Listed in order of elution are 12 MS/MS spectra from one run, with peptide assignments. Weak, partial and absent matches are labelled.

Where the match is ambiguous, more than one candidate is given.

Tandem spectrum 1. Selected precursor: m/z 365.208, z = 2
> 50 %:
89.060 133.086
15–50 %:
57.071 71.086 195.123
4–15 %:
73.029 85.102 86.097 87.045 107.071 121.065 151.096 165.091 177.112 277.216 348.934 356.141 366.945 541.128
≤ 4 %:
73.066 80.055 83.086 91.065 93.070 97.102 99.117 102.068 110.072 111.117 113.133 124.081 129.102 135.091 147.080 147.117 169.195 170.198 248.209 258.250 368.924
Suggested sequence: no confident match

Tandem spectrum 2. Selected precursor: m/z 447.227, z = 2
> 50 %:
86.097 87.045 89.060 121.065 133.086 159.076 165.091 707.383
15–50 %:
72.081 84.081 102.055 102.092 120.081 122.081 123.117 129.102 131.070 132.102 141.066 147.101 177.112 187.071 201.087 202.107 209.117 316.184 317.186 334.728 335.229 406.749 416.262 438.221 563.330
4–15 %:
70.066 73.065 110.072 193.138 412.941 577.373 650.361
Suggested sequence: GEGSFGRAL (strong)
Fragment assignments:
y1	132.102
y4	416.262
y5	563.330
y6	650.361
y7	707.383
b2	187.071
a2	159.076
p-H2O²⁺	438.221
imm. L/I	86.097
imm. E	102.055
imm. F	120.081

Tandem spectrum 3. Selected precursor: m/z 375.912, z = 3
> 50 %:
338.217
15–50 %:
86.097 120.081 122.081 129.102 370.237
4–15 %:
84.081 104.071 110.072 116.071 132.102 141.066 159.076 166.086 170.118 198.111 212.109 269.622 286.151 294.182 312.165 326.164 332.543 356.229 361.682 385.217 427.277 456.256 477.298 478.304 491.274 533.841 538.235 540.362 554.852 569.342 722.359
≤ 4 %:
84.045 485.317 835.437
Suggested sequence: REVALLRRL (strong)
Fragment assignments:
y1	132.102
y8²⁺	485.317
b2	286.151
b3	385.217
b4	456.256
b5	569.342
y3-NH3	427.277
y4-NH3	540.362
p-NH3³⁺	370.237
imm. E-H2O	84.045
imm. L/I	86.097

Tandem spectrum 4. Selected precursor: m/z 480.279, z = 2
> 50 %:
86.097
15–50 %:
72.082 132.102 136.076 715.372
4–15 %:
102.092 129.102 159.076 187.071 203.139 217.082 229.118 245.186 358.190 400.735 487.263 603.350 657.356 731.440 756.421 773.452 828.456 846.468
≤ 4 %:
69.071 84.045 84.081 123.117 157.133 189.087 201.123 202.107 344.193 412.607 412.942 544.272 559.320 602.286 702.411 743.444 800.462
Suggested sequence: IDTRTQIL (moderate)
Fragment assignments:
y1	132.102
y2	245.186
y6	731.440
y7	846.468
b2	229.118
b6	715.372
b6²⁺	358.190
b7	828.456
a2	201.123
a7	800.462
DT-CO internal	189.087
DT internal	217.082
TRTQ internal	487.263
imm. Q-NH3	84.045
imm. L/I	86.097

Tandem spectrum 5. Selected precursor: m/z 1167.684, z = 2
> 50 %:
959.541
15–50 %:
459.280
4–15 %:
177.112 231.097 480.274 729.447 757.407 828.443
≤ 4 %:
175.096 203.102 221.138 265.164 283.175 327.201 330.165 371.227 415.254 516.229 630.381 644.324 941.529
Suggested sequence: unassigned

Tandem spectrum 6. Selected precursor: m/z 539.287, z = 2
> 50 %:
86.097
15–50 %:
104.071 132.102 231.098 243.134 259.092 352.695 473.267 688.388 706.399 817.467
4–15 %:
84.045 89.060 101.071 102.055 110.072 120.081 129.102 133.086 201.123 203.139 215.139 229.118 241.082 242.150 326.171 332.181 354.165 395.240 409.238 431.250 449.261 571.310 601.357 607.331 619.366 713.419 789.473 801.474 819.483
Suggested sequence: none found

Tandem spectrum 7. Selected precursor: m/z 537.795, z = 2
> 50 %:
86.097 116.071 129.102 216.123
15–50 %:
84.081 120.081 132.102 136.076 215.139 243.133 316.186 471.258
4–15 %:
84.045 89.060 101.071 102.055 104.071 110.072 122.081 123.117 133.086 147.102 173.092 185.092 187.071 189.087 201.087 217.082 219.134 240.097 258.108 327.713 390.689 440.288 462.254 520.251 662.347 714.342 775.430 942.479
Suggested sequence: QEYPTLKVP (moderate)
Fragment assignments:
y1	116.071
y2	215.139
y6²⁺	327.713
b2	258.108
b2-H2O	240.097
b6-H2O	714.342
b8-NH3	942.479
b8-H2O²⁺	471.258
a1	101.071
PTLK internal	440.288
imm. E-H2O	84.045
imm. K-NH3	84.081
imm. L/I	86.097
imm. E	102.055
imm. Y	136.076

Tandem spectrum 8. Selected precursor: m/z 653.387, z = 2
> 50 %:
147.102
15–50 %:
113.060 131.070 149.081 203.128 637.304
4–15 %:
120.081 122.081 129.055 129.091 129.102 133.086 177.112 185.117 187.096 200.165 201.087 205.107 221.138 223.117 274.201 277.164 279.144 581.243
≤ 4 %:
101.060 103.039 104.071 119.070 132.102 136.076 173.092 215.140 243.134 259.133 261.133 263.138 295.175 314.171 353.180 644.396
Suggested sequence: not identified

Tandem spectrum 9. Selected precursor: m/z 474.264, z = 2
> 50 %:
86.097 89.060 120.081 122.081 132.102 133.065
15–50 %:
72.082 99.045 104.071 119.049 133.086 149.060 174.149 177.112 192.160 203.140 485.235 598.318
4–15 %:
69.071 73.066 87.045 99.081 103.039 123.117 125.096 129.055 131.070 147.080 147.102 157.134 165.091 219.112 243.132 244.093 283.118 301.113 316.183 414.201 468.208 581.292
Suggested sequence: NEGIAIFAL (very strong)
Fragment assignments:
y1	132.102
y2	203.140
b2	244.093
b3	301.113
b4	414.201
b5	485.235
b6	598.318
b5-NH3	468.208
b6-NH3	581.292
imm. L/I	86.097
imm. F	120.081

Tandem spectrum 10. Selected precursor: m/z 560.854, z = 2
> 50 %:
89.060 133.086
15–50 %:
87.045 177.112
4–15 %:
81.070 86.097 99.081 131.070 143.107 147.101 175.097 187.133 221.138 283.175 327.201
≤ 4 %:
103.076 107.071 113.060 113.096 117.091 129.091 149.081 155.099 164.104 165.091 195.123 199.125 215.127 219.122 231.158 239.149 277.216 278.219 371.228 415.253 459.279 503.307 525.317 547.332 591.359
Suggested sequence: unknown

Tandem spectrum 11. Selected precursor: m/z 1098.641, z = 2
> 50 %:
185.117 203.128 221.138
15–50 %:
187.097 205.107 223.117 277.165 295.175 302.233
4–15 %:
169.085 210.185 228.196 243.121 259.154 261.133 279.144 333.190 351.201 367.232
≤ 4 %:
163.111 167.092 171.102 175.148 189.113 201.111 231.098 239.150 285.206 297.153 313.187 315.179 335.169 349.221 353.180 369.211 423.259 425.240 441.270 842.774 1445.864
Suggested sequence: no confident match

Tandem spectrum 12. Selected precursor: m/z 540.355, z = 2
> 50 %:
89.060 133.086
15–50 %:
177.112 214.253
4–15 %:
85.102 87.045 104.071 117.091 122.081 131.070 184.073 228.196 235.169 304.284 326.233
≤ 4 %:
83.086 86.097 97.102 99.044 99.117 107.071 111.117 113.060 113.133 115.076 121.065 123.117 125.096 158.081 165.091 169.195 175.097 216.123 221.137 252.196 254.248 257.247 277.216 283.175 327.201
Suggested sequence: not identified

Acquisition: The sample was obtained from Homo sapiens. The study asks how the aminopeptidase ERAP2 shapes the peptide repertoire presented by HLA-B*40:02, an MHC class I allele linked to ankylosing spondylitis. HLA-B*40:02-bound peptides from wild-type and CRISPR ERAP2-knockout C1R-B*40:02 transfectant cells were compared by label-free quantitative LC-MS/MS, with three independent preparations per cell line. Recorded for this sample: strain: HMy2.C1R transfected with HLA-B*40:02; material: B lymphoblastoid cells; extract: HLA class I-bound peptides (W6/32 immunoaffinity, acid elution). There was no protease digestion in this experiment. MS2 spectra: HCD, acquired on Q Exactive.